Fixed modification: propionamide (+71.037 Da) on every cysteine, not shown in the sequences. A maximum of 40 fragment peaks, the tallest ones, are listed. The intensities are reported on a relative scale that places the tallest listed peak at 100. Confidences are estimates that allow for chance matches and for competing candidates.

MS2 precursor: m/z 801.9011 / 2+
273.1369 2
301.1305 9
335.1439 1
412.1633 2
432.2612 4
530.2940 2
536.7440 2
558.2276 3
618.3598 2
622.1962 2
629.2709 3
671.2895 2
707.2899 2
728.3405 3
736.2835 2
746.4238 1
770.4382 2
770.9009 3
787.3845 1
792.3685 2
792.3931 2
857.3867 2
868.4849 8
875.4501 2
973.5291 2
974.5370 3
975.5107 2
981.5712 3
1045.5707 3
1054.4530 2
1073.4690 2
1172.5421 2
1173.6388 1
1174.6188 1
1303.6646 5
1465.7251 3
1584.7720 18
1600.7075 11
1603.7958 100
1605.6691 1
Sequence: HYEQAVEQSVWVK - almost certain, 99%
PTMs: none; Chemical formula: C73H107N19O22; Calculated monoisotopic mass: 1601.7838 Da; Error: +2.4 ppm; Cleavages seen: 10 of 12; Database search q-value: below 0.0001; Neutral mass: 1601.788 Da; Stretches of unproven order: W11-K13
Annotation: {"432.2612": "y3", "618.3598": "y5", "746.4238": "y6", "875.4501": "y7", "974.5370": "y8", "1045.5707": "y9", "1173.6388": "y10", "1465.7251": "y12", "301.1305": "b2", "558.2276": "b4", "629.2709": "b5", "728.3405": "b6", "857.3867": "b7", "536.7440": "b9++", "412.1633": "b3-H2O", "1054.4530": "b9-H2O", "273.1369": "a2"}

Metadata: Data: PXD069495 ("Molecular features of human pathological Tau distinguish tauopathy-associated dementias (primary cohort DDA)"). Taxon: Homo sapiens. Experimental condition: material: cerebral cortex; clinical group: chronic traumatic encephalopathy; extract: sarkosyl-insoluble fraction. Proteins were proteolysed with trypsin. MS/MS acquired on timsTOF Pro.